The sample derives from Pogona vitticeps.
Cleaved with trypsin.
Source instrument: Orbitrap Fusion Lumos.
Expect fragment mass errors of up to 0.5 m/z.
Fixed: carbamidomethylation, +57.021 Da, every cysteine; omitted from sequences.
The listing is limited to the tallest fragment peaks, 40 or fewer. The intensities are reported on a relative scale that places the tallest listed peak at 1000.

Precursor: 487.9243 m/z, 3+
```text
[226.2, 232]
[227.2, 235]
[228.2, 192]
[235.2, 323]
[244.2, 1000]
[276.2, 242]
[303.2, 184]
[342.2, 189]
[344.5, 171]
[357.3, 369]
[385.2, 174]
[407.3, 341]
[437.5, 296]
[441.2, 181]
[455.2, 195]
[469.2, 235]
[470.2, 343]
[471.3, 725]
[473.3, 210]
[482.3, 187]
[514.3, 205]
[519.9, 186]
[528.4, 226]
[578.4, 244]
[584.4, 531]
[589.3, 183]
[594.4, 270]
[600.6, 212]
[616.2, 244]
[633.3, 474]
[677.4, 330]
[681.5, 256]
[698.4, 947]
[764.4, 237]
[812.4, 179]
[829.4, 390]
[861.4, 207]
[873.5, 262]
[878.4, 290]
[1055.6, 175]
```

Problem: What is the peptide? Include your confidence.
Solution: FKMPEMNINLPK
Match probability: 99%

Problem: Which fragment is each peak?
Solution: 244.2 y2 | 698.4 y6 | 471.3 y4 | 584.4 y5 | 633.3 b5 | 829.4 y7 | 357.3 y3 | 407.3 b3 | 878.4 b7 | 276.2 b2 | 764.4 b6 | 226.2 y2-H2O | 528.4 y9++ | 861.4 b7-NH3 | 482.3 prec-H2O+++ | 812.4 y7-NH3 | 1055.6 y9

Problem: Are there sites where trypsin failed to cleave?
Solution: 1, namely after K2.

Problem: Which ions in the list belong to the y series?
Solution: y2, y3, y4, y5, y6, y7 and y9.

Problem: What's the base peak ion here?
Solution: For m/z 244.2, the assignment is y2: the last 2 residues (PK), charge 1+.